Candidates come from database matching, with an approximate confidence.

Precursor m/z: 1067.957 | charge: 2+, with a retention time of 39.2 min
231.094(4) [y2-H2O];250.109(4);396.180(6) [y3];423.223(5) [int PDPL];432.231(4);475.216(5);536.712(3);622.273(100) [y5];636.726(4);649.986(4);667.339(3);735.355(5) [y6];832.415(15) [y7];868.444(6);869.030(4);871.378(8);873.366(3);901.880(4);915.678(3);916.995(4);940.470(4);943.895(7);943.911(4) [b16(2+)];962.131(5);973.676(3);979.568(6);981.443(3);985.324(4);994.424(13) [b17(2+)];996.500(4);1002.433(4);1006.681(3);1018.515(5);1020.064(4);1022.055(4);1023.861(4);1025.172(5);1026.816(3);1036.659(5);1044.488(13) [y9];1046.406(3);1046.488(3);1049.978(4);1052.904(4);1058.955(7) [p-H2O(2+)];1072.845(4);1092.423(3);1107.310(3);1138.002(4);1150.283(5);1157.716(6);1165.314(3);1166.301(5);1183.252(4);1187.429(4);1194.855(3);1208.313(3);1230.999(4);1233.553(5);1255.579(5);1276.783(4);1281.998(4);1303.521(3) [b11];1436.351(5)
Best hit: IMGHYDENMPDPLPEFTE (confidence 0.90)
Modified residues: none | Chemical formula: C94H135N21O32S2 | Theoretical neutral mass: 2133.9023 Da | Cleavages seen: 7 of 17 | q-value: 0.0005 | Residues the ladder does not order: I1-M9, P10-D11, P14-E15

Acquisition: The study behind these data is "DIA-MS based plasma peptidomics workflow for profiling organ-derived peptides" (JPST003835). This sample is of Mus musculus origin. Conditions of this sample: material: plasma; extract: endogenous peptide extract. The peptides were not produced by a protease digestion step. Mass spectrometer used: timsTOF HT.